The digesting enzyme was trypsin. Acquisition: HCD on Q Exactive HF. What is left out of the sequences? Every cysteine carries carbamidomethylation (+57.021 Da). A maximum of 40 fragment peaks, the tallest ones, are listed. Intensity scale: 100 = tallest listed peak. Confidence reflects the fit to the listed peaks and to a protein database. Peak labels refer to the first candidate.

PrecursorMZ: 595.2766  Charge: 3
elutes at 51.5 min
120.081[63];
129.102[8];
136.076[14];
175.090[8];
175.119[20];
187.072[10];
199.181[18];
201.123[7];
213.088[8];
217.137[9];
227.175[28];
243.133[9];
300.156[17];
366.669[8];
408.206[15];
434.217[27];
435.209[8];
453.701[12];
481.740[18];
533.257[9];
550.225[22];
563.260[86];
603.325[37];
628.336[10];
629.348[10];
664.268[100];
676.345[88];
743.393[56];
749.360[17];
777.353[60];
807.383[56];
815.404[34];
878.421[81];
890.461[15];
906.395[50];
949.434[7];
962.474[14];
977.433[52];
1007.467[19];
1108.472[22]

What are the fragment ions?
175.119 → y1
434.217 → y3
563.260 → y4
676.345 → y5
807.383 → y6
878.421 → y7
1007.467 → y8
550.225 → b4
664.268 → b5
777.353 → b6
906.395 → b7
453.701 → b7²⁺
977.433 → b8
1108.472 → b9
749.360 → a6
949.434 → a8
243.133 → int(LE)
136.076 → Y immonium

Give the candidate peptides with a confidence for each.
RYDDNLEAMLECVR (99%)